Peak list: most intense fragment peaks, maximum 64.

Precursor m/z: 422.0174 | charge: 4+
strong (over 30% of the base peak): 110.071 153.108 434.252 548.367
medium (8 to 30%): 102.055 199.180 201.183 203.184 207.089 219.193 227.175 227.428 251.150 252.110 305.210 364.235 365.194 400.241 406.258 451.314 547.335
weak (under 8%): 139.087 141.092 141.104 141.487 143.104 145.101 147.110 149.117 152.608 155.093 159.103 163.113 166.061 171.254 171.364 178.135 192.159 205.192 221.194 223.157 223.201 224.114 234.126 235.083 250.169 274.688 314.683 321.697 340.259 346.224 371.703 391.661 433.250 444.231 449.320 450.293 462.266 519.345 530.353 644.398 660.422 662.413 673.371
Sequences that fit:
1. (itraq8)-EIIILHNPK(itraq8) (confidence 0.99)
Mods: an iTRAQ 8-plex tag on the N-terminus and an iTRAQ 8-plex tag on K9 | Elemental formula: C64[13C]14H133N19[15N]2O19 | Calculated mass: 1684.0497 Da | Precursor error: -5.5 ppm | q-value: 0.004 | Source protein: DDHD domain containing 2 (DDHD2, A0A452EA61) | Protein positions: 158-166 | Organism: Capra hircus
Peak annotations:
m/z 451.31: y1
m/z 548.37: y2
m/z 274.69: y2^2
m/z 662.41: y3
m/z 400.24: y4^2
m/z 434.25: b1
m/z 547.34: b2
m/z 660.42: b3
m/z 644.40: y3-H2O
m/z 406.26: a1
m/z 519.35: a2
m/z 199.18: internal II-CO
m/z 224.11: internal HN-CO
m/z 227.18: internal II
m/z 251.15: internal LH
m/z 252.11: internal HN
m/z 340.26: internal III
m/z 364.24: internal ILH
m/z 365.19: internal LHN
m/z 102.06: immonium E
m/z 110.07: immonium H
m/z 305.21: tag ion

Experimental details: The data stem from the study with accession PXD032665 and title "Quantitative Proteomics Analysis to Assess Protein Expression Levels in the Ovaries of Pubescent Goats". The sample under study is from Capra hircus. Recorded for this sample: strain: Anhui white goat; material: ovary; itraq mix: prepubertal and pubertal ovaries. The proteins underwent trypsin digestion. Recorded on Q Exactive HF.